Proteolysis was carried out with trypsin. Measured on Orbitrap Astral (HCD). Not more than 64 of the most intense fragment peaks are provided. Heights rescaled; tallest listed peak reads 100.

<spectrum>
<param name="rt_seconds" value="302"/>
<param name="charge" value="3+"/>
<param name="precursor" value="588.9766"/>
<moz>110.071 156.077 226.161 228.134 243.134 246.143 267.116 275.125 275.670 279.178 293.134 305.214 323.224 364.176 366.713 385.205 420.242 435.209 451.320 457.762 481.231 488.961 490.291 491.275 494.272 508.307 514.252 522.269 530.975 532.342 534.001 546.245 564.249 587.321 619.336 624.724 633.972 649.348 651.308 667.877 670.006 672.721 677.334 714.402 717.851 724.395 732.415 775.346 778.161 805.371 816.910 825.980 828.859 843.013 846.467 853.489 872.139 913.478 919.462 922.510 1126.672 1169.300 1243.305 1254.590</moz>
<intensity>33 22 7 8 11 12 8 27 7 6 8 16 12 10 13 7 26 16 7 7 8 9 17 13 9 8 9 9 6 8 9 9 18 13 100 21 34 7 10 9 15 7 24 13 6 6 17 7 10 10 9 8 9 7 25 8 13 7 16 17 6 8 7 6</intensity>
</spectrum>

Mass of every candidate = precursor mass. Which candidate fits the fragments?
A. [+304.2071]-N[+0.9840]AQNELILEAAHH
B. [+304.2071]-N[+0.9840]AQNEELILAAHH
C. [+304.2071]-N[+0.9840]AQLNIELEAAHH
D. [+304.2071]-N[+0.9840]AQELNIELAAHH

C

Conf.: 98%
Assigned peaks: 110.07 imm(H) | 156.08 y1 | 228.13 int LN | 243.13 int IE | 275.13 y2-H2O | 293.13 y2 | 305.21 whole tag | 364.18 y3 | 385.21 int LEAA | 420.24 b1 | 435.21 y4 | 491.28 b2 | 546.25 y5-H2O | 564.25 y5 | 619.34 b3 | 677.33 y6 | 714.40 b4-H2O | 732.42 b4 | 846.47 b5 | 919.46 y8